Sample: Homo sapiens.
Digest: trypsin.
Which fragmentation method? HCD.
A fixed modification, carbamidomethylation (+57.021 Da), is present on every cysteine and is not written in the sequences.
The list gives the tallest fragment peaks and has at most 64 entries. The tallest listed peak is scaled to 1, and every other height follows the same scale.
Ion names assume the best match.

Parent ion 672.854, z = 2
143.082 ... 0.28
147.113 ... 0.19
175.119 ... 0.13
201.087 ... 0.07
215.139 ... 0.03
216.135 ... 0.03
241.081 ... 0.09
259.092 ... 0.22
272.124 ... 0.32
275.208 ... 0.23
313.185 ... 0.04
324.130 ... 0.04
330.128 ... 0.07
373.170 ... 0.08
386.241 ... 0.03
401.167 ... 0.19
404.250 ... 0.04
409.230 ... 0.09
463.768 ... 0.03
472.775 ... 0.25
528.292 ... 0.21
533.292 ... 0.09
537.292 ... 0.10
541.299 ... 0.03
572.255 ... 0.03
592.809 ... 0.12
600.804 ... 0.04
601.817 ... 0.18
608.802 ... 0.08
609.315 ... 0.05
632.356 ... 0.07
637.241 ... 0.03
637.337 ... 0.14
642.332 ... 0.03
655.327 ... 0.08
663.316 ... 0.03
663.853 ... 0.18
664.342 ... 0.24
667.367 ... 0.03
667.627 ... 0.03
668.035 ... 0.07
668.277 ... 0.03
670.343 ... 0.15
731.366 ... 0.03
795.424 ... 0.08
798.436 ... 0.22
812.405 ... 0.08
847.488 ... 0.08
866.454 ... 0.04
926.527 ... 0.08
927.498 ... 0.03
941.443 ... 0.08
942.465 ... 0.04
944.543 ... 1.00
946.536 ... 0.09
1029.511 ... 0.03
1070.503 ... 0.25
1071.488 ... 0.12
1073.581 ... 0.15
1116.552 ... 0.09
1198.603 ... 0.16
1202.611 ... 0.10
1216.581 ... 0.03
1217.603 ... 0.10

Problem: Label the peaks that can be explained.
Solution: {"y(1)": 147.113, "y(2)": 275.208, "y(3)": 404.250, "y(4)": 533.292, "y(5)": 632.356, "y(7)": 847.488, "y(8)": 944.543, "y(8)^2+": 472.775, "y(9)": 1073.581, "y(9)^2+": 537.292, "y(10)": 1202.611, "y(10)^2+": 601.817, "y(11)^2+": 637.337, "b(2)": 143.082, "b(3)": 272.124, "b(4)": 401.167, "b(8)": 812.405, "b(10)": 1070.503, "b(11)": 1198.603, "y(3)-H2O": 386.241, "y(8)-H2O": 926.527, "y(8)-H2O^2+": 463.768, "y(9)-H2O^2+": 528.292, "y(10)-H2O^2+": 592.809, "a(4)": 373.170, "precursor-H2O^2+": 663.853, "precursor-NH3^2+": 664.342, "internal AE": 201.087, "internal SK": 216.135, "internal EE-H2O": 241.081, "internal EE": 259.092, "internal PSK": 313.185, "internal AEE": 330.128, "internal PSKVE": 541.299, "internal PSKVEE": 670.343}

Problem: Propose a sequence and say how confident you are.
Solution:
* AAEEPSKVEEKK [confident, 99%]